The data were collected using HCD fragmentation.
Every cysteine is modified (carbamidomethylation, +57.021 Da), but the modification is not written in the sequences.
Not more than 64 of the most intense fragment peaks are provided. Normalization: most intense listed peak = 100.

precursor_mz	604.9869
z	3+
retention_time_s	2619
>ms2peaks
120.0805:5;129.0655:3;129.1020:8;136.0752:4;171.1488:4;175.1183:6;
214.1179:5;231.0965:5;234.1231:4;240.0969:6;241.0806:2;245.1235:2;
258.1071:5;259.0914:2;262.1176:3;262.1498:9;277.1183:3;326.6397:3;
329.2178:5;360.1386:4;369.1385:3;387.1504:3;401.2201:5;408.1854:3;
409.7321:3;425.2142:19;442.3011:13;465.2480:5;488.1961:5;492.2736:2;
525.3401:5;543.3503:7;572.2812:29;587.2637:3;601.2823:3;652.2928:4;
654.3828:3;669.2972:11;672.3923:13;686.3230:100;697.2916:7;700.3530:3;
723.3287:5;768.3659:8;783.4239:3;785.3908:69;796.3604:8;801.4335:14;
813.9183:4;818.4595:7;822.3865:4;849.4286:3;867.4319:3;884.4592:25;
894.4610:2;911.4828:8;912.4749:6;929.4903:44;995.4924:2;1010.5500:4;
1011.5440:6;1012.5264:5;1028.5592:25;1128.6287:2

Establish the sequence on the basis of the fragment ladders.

Neutral mass 1811.939 Da (precursor m/z 604.9869, 3+).

y series from the C-terminal end, starting value H2O + H+ (19.018):
y1 175.1183: +156.1005 = R
y2 262.1498: +87.0315 = S
y3 425.2142: +163.0644 = Y
y4 572.2812: +147.0670 = F
y5 686.3230: +114.0418 = N
y6 785.3908: +99.0678 = V
y7 884.4592: +99.0684 = V
y8 1012.5264: +128.0672 = Q
How far from the last y ion to MH+? 800.42 = a gap, left open

b series, N-terminal end first, starting from the mass of a proton (1.007):
b(n) 329.2178: +328.2105 = a gap, left open
b(n) 442.3011: +113.0833 = L/I
b(n) 543.3503: +101.0492 = T
b(n) 672.3923: +129.0420 = E
b(n) 801.4335: +129.0412 = E
b(n) 929.4903: +128.0568 = Q
b(n) 1028.5592: +99.0689 = V

Result: (328.2105 Da)LTEEQVVNFYSR, incomplete where a mass is shown. I and L are not distinguished.

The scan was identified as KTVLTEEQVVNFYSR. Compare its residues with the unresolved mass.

328.2105 = KTV (calculated 328.211)
The whole peptide comes to 1811.942 Da, against 1811.939 measured.

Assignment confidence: 99%
Peaks accounted for: 120.0805 F immonium | 136.0752 Y immonium | 175.1183 y1 | 214.1179 int VN | 231.0965 int TE | 234.1231 int NF-CO | 240.0969 int EQ-H2O | 241.0806 int EE-H2O | 245.1235 y2-NH3 | 258.1071 int EQ | 259.0914 int EE | 262.1176 int NF | 262.1498 y2 | 329.2178 b3 | 360.1386 int TEE | 369.1385 int EEQ-H2O | 387.1504 int EEQ | 401.2201 b7 2+ | 408.1854 y3-NH3 | 425.2142 y3 | 442.3011 b4 | 465.2480 b8 2+ | 488.1961 int TEEQ | 525.3401 b5-H2O | 543.3503 b5 | 572.2812 y4 | 654.3828 b6-H2O | 669.2972 y5-NH3 | 672.3923 b6 | 686.3230 y5 | 768.3659 y6-NH3 | 783.4239 b7-H2O | 785.3908 y6 | 801.4335 b7 | 867.4319 y7-NH3 | 884.4592 y7 | 911.4828 b8-H2O | 929.4903 b8 | 995.4924 y8-NH3 | 1010.5500 b9-H2O | 1012.5264 y8 | 1028.5592 b9